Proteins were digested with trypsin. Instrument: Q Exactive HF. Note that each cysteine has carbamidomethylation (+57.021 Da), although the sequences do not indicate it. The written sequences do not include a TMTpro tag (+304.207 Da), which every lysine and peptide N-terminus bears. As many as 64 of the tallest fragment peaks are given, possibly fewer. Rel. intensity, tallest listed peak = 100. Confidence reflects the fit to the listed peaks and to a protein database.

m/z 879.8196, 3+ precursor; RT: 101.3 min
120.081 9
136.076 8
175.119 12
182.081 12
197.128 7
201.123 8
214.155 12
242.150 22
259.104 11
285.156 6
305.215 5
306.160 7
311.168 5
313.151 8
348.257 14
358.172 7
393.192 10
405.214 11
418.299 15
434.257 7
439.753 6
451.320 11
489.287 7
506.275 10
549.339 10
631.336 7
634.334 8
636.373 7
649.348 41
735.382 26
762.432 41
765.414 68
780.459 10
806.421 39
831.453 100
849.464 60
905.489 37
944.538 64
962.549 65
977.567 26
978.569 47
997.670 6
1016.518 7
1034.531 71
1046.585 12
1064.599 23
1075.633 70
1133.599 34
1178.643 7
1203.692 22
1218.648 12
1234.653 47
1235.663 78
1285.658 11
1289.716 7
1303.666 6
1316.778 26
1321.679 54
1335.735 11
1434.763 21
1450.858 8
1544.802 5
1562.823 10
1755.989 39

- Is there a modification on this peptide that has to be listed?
  Nope.

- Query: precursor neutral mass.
  2636.437 Da, found by subtracting 1.00728 from the m/z and multiplying the difference by 3.

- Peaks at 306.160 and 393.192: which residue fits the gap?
  Gap: 87.032 | Match: serine (S) | Residue mass: 87.032

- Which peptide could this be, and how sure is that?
  - ESQISLLQLSTVEVATQLSMR 99%

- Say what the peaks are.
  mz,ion
831.453,b5-H2O
1034.531,y9
1075.633,b7
962.549,b6
944.538,b6-H2O
849.464,b5
1321.679,y12
1234.653,y11
649.348,b3
762.432,b4
806.421,y7
905.489,y8
1133.599,y10
735.382,y6
1316.778,b9
242.150,int. QI
1203.692,b8
1434.763,y13
214.155,int. QI-CO
175.119,y1
1562.823,y14
393.192,y3
506.275,y4
201.123,int. IS
634.334,y5
306.160,y2
631.336,b3-H2O
434.257,b1
1016.518,y9-H2O
1303.666,y12-H2O
305.215,intact tag
1544.802,y14-H2O

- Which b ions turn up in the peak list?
  b1, b3, b4, b5, b6, b7, b8 and b9.

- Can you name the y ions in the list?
  y1, y2, y3, y4, y5, y6, y7, y8, y9, y10, y11, y12, y13 and y14.

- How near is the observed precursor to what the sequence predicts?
  Since the calculated m/z is 879.8199, the error works out to -0.4 ppm.